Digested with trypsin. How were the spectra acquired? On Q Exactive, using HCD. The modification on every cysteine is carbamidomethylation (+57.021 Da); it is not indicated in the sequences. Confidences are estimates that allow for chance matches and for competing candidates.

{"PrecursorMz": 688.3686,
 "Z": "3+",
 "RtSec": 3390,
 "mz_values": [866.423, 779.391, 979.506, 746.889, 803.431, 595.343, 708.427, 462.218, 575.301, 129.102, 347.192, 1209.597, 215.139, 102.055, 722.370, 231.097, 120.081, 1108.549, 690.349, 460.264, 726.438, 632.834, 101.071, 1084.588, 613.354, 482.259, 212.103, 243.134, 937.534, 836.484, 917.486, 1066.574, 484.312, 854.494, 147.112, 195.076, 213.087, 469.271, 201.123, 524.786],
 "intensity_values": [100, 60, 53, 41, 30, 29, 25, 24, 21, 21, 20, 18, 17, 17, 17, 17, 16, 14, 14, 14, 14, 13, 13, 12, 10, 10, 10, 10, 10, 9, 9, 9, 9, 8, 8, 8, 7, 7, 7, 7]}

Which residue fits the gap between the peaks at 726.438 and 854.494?
gap=128.056; residue=glutamine (Q); residue mass=128.059

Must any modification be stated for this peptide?
Yes. Present: deamidation on Q17.

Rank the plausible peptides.
ELKELLQTELSGFLDAQ[+0.9840]K (confident, 98%)

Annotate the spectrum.
101.071 imm. Q, 102.055 a1, 120.081 imm. F, 129.102 y1-H2O, 147.112 y1, 201.123 internal-LS, 213.087 internal-TE-H2O, 215.139 a2, 231.097 internal-TE, 243.134 b2, 347.192 y3, 462.218 y4, 469.271 b8-H2O²⁺, 482.259 b4-H2O, 484.312 internal-LKEL, 575.301 y5, 595.343 b5-H2O, 613.354 b5, 708.427 b6-H2O, 722.370 y6, 726.438 b6, 779.391 y7, 836.484 b7-H2O, 854.494 b7, 866.423 y8, 937.534 b8-H2O, 979.506 y9, 1066.574 b9-H2O, 1084.588 b9, 1108.549 y10, 1209.597 y11

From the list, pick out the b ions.
b2, b5, b6, b7 and b9.

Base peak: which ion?
The ion observed at m/z 866.423 is y8. It represents the last 8 residues (SGFLDAQK), charge 1+.

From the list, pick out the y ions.
y1, y3, y4, y5, y6, y7, y8, y9, y10 and y11.

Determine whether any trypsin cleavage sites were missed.
1 in total, after K3.